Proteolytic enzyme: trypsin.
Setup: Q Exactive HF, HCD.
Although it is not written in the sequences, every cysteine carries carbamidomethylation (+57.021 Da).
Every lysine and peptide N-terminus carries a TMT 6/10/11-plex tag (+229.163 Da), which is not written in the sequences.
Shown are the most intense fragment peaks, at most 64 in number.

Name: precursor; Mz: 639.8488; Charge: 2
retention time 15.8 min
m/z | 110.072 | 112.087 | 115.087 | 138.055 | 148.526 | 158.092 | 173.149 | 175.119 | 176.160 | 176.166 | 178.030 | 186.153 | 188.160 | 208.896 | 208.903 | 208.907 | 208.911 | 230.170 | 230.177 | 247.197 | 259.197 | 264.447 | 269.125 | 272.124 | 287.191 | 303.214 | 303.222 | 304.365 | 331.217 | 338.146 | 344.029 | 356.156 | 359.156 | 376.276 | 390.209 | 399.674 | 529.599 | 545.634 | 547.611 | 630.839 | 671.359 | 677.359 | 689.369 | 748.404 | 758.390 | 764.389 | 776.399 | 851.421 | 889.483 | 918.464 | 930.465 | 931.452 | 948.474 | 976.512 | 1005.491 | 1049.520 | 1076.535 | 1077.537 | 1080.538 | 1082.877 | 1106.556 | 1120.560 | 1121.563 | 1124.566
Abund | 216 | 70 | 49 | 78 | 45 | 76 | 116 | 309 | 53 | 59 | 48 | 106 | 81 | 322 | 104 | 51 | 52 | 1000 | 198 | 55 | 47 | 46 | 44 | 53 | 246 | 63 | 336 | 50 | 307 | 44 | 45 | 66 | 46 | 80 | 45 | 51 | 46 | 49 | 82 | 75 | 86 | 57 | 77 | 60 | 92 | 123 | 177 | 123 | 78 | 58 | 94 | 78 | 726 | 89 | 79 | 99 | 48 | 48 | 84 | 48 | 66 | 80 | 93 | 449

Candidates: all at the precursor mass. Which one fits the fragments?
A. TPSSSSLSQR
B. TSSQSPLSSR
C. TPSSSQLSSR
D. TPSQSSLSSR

TPSSSSLSQR, listed as A. Matched ions (b and y): 11 for A, 3 for B, 7 for C and 5 for D.

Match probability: 99%
Peaks accounted for:
230.170	whole tag
948.474	y9
303.222	a1
175.119	y1
331.217	b1
776.399	b6
764.389	y7
851.421	y8
930.465	y9-H2O
758.390	b6-H2O
976.512	b8
671.359	b5-H2O
889.483	b7
931.452	y9-NH3
689.369	b5
158.092	y1-NH3
630.839	parent-H2O++
112.087	imm. R-NH3
748.404	a6
677.359	y6
272.124	int(PSS)
359.156	int(PSSS)
390.209	y3